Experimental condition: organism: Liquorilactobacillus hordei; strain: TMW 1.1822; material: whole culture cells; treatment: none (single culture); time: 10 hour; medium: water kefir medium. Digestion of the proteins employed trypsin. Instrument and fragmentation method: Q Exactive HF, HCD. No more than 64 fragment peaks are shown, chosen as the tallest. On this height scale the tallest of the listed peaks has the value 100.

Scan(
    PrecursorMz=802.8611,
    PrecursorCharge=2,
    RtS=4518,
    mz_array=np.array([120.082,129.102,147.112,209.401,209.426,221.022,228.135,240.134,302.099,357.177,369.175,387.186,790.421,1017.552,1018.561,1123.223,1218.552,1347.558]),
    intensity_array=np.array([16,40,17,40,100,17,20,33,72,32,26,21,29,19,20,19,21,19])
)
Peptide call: EKEFSDDDLTFMK, very likely
Elemental formula: C70H105N15O26S
Explained intensity: 34%
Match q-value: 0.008
Protein: Proline iminopeptidase (BSQ49_01000, A0A3Q8CXV6)
Position in protein: 150-162
Organism: Liquorilactobacillus hordei
Measured neutral mass: 1603.708 Da
Stretches of unproven order: E1-K2, F4-M12
Matched peaks: 129.102: y1-18, 240.134: b2-18, 369.175: b3-18, 387.186: b3, 1218.552: y10, 1347.558: y11, 147.112: y1, 120.082: immonium F